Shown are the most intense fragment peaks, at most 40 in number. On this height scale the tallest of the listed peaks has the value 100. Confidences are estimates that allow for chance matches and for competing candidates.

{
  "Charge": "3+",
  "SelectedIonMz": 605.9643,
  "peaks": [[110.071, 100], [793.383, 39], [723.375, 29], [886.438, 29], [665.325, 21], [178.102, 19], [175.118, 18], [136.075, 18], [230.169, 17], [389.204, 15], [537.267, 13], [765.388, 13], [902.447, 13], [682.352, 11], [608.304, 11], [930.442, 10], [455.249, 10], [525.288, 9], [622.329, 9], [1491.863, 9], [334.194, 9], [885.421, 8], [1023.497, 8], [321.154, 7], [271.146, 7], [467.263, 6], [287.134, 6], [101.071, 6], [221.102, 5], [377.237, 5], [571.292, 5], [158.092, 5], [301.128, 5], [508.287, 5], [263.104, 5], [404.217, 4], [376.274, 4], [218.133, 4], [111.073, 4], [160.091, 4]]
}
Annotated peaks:
175.12	y1 +R
508.29	y4 +AVY
622.33	y5 +N
723.38	y6 +T
886.44	y7 +Y
1023.50	y8 +H
377.24	b1 +[TMT6plex]-F
537.27	b2 +C[Carbamidomethyl]
608.30	b3 +A
665.33	b4 +G
793.38	b5 +Q
930.44	b6 +H
158.09	y1-NH3
321.15	y2-NH3
765.39	a5
902.45	a6
287.13	internal TNA
301.13	internal HY
101.07	Q immonium
110.07	H immonium
136.08	Y immonium
230.17	tag ion
111.07	H immonium M+1
Candidates: {"[TMT6plex]-FC[Carbamidomethyl]AGQHYTNAVYR": "firm, 99%"}
Modifications: a TMT 6/10/11-plex tag on the N-terminus and carbamidomethylation on C2
Molecular formula: C78[13C]4H119N22[15N]O22S
Monoisotopic mass: 1814.8725 Da
Share of listed intensity explained: 75%
Protein's organism: Nematostella vectensis

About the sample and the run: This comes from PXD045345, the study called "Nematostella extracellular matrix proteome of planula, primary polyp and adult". The analysed material came from Nematostella vectensis. Recorded for this sample: material: decellularized mesoglea (extracellular matrix). The proteins underwent trypsin digestion. The peptides were measured on Q Exactive.